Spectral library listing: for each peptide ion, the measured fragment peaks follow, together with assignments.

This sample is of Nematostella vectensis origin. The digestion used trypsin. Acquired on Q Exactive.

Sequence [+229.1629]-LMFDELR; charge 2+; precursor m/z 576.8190
101.071 5.4;
102.055 23.9 = Imm-E;
110.071 32.1;
112.087 9.3 = Imm-R-NH3;
116.070 8.6;
120.081 28.0 = Imm-F;
123.117 5.2;
136.075 15.1;
140.047 11.0;
156.113 8.8;
158.092 15.4 = y1-NH3;
175.118 86.7 = y1;
176.159 8.5;
188.159 8.8;
230.169 100.0 = intact tag;
248.179 11.8;
271.175 16.0 = y2-NH3;
288.202 75.1 = y2;
315.257 15.9 = a1;
343.253 30.2 = b1;
358.227 5.3;
376.274 25.7;
394.141 6.4 = internal-MFD;
417.245 38.5 = y3;
445.297 5.2;
473.327 9.9;
474.295 17.8 = b2;
489.358 8.1;
619.294 8.5;
621.359 5.8 = b3;
679.337 6.0 = y5;
736.387 58.7 = b4;
810.380 6.5 = y6;
837.437 5.3 = a5;
865.426 42.6 = b5;
923.458 8.5;
977.474 9.9;
994.493 26.0;
995.495 67.3;
1089.633 8.1
Chance of being right: 99%

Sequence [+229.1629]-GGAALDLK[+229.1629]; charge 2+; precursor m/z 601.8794
110.071 21.1;
136.075 5.1;
140.047 8.5;
158.135 7.0;
175.118 8.1;
176.159 16.2;
188.159 12.5;
230.169 100.0 = intact tag;
248.180 7.2;
287.191 7.7 = b1;
301.243 5.5;
329.237 6.9;
344.212 7.9 = b2;
345.195 4.5;
376.274 40.6 = y1;
387.254 7.8 = a3;
400.274 7.1;
415.249 17.6 = b3;
446.243 6.2;
473.326 4.5;
484.315 8.3;
486.285 22.4 = b4;
489.358 69.2 = y2;
501.320 7.8;
502.325 29.2;
571.374 4.3 = a5;
573.400 6.1;
592.872 4.3 = precursor-H2O++;
599.369 15.1 = b5;
604.385 11.8 = y3;
714.395 73.3 = b6;
717.468 8.2 = y4;
788.505 10.2 = y5;
827.480 14.3 = b7;
845.490 6.2;
915.583 9.3;
916.564 5.0 = y7;
973.583 16.4;
1027.598 9.8;
1044.621 62.6
Chance of being right: 99%

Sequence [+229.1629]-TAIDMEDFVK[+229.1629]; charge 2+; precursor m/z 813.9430
110.071 6.1;
120.081 9.3 = Imm-F;
124.087 5.6;
156.076 6.9;
158.135 7.9;
176.159 29.3;
188.159 11.6;
219.146 4.6;
230.169 100.0 = intact tag;
248.180 4.5;
287.191 7.5;
303.222 14.7 = a1;
331.216 34.9 = b1;
374.258 10.7 = a2;
376.274 80.2 = y1;
384.243 4.5 = b2-H2O;
402.254 49.1 = b2;
475.343 19.5 = y2;
487.342 9.3 = a3;
515.337 26.4 = b3;
622.410 62.5 = y3;
630.364 82.8 = b4;
737.436 18.6 = y4;
761.403 13.1 = b5;
791.929 5.6;
866.478 10.2 = y5;
890.445 14.4 = b6;
997.520 36.0 = y6;
1005.472 66.0 = b7;
1112.546 26.4 = y7;
1124.546 6.9 = a8;
1152.541 24.4 = b8;
1225.629 12.1 = y8;
1251.607 18.8 = b9;
1296.666 17.1 = y9;
1397.714 11.0;
1451.731 13.1;
1468.751 22.5;
1469.747 75.2;
1608.864 19.5
Chance of being right: 99%

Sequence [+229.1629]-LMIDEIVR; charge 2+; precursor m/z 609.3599
102.055 17.5 = Imm-E;
110.071 28.4;
120.081 22.6;
136.075 10.9;
142.097 8.7;
158.092 14.9 = y1-NH3;
166.086 14.0;
175.118 100.0 = y1;
188.159 7.9;
210.087 22.7;
230.169 71.2 = intact tag;
238.081 32.5;
246.155 13.1;
248.180 58.1;
257.160 16.3 = y2-NH3;
315.258 18.7 = a1;
343.253 29.7 = b1;
376.274 19.2;
377.230 10.5;
387.270 19.3 = y3;
420.186 10.3;
474.293 23.2 = b2;
475.342 16.1;
506.278 10.5;
516.312 59.9 = y4;
587.378 10.1 = b3;
604.385 8.7;
667.359 20.6;
702.403 61.2 = b4;
744.424 9.7 = y6;
773.473 46.0;
803.452 9.0 = a5;
831.446 73.1 = b5;
875.463 18.8 = y7;
902.516 13.4;
944.529 24.5 = b6;
988.545 12.9;
1042.557 10.8;
1045.536 19.0;
1059.583 48.4
Chance of being right: 99%